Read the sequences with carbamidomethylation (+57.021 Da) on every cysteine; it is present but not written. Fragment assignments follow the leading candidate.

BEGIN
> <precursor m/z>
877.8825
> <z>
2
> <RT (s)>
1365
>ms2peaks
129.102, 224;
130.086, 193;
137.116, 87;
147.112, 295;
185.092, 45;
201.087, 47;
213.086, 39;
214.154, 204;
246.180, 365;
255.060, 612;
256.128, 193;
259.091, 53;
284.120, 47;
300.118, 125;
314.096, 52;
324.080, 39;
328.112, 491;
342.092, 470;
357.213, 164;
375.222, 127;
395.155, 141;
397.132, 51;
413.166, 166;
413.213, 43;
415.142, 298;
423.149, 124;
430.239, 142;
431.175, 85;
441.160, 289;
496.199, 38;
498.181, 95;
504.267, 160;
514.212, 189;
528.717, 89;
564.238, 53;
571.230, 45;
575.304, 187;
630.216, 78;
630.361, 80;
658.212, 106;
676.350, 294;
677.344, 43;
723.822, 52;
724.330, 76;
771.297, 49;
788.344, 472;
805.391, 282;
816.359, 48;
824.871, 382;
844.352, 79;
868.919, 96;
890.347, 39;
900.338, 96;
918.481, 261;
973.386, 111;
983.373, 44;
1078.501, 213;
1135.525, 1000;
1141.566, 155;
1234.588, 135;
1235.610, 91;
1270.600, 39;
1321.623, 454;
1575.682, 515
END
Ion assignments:
147.112  y1 +K
246.180  y2 +V
375.222  y3 +E
504.267  y4 +E
575.304  y5 +A
676.350  y6 +T
805.391  y7 +E
918.481  y8 +L
1078.501  y9 +C
1135.525  y10 +G
1234.588  y11 +V
1321.623  y12 +S
129.102  y1-18
130.086  y1-17
357.213  y3-18
431.175  int. EDSV
Peptide call: (+42.01)-M(+15.99)EDSVGCLETAEEVK
Probability: 90%
PTMs: acetylation on the N-terminus and oxidation on M1; Theoretical neutral mass: 1753.7386 Da; Error: +6.7 ppm; Intensity explained: 39%; Bond coverage: 12 of 14; Protein match: Myosin-9 (MYH9, P35579); Residues: 1373-1387; Species: Homo sapiens; Measured neutral mass: 1753.750 Da

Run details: Organism of origin: Homo sapiens. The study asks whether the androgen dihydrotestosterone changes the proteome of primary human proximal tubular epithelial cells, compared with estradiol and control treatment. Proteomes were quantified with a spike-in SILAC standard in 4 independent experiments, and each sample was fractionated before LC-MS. Sample conditions: material: primary proximal tubular epithelial cells; method: SILAC spike-in (heavy reference), Q Exactive. Ions fragmented via HCD.